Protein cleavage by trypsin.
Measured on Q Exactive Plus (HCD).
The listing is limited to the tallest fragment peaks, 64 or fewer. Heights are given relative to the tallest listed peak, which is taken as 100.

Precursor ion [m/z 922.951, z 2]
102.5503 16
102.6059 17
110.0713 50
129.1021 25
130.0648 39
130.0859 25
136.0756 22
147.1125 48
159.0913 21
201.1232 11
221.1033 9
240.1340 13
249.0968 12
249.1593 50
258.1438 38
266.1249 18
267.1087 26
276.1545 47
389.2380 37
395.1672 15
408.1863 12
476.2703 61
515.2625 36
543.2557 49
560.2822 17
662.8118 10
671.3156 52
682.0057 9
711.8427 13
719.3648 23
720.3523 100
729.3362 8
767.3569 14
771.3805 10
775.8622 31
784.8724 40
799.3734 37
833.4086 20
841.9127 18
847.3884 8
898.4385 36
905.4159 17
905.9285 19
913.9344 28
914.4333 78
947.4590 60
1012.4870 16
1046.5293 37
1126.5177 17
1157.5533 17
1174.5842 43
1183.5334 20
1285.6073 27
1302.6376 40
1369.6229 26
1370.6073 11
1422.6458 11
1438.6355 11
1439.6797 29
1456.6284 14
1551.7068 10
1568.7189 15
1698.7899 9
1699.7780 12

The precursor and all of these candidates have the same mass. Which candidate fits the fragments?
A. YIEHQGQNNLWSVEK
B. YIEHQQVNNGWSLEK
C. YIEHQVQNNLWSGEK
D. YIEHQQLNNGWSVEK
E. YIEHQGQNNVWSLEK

Answer: B, YIEHQQVNNGWSLEK. The number of matched b and y ions is 11 for A, 23 for B, 17 for C, 13 for D and 15 for E.

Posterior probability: 99%
Fragment ions: 110.07 [Imm-H], 129.10 [y1-H2O], 130.09 [y1-NH3], 136.08 [Imm-Y], 147.11 [y1], 159.09 [Imm-W], 201.12 [SL internal], 249.10 [EH-H2O internal], 249.16 [a2], 258.14 [y2-H2O], 266.12 [HQ internal], 267.11 [EH internal], 276.15 [y2], 389.24 [y3], 395.17 [EHQ internal], 476.27 [y4], 515.26 [y9-NH3 2+], 543.26 [b4], 671.32 [b5], 711.84 [y12-NH3 2+], 719.36 [y6], 720.35 [y12 2+], 771.38 [a6], 775.86 [y13-H2O 2+], 784.87 [y13 2+], 799.37 [b6], 833.41 [y7], 898.44 [b7], 913.93 [p-H2O 2+], 914.43 [p-NH3 2+], 947.46 [y8], 1012.49 [b8], 1046.53 [y9], 1126.52 [b9], 1157.55 [y10-NH3], 1174.58 [y10], 1183.53 [b10], 1285.61 [y11-NH3], 1302.64 [y11], 1369.62 [b11], 1438.64 [b12-H2O], 1439.68 [y12], 1551.71 [b13-H2O], 1568.72 [y13], 1698.79 [b14]